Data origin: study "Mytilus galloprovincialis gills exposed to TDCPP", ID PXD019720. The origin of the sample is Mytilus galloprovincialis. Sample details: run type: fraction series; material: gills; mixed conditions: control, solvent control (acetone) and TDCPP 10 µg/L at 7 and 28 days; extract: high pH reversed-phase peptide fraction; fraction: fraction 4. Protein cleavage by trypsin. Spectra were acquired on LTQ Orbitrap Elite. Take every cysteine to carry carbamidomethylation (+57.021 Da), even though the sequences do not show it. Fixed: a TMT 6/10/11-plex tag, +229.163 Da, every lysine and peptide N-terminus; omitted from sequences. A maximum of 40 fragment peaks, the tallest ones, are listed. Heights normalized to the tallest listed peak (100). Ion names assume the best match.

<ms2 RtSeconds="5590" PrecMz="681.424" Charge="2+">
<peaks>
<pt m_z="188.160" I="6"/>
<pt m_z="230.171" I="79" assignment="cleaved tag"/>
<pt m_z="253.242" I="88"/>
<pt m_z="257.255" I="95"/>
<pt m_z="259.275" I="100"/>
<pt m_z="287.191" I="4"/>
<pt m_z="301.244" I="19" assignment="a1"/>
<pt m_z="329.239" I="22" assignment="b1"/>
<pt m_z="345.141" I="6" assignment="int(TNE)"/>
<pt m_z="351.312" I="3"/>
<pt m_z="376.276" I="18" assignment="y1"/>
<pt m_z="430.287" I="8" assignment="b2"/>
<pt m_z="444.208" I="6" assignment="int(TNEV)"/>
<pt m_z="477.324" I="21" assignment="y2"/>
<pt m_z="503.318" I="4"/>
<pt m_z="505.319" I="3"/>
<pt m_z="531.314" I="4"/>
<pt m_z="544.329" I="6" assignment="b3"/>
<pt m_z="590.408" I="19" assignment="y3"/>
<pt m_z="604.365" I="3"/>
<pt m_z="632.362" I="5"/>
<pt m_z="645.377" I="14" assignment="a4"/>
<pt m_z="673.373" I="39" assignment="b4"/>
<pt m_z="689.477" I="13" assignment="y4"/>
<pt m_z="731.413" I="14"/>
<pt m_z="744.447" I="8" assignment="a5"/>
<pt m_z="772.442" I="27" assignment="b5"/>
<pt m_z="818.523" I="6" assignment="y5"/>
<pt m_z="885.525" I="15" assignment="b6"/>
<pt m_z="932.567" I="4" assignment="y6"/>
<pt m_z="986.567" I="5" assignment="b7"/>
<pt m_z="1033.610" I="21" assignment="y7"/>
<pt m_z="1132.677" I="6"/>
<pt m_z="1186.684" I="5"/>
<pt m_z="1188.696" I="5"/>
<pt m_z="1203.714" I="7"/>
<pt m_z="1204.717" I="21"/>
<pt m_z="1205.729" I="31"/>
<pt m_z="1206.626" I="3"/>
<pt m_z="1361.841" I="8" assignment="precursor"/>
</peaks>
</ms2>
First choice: VTNEVITK (0.99)
Elemental formula: C55[13C]8H110N12[15N]2O18 | Calculated monoisotopic mass: 1360.8332 Da | Bonds covered: 7 of 7 | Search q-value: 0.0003 | Precursor neutral mass: 1360.833 Da | Order not fixed by the main ion series: none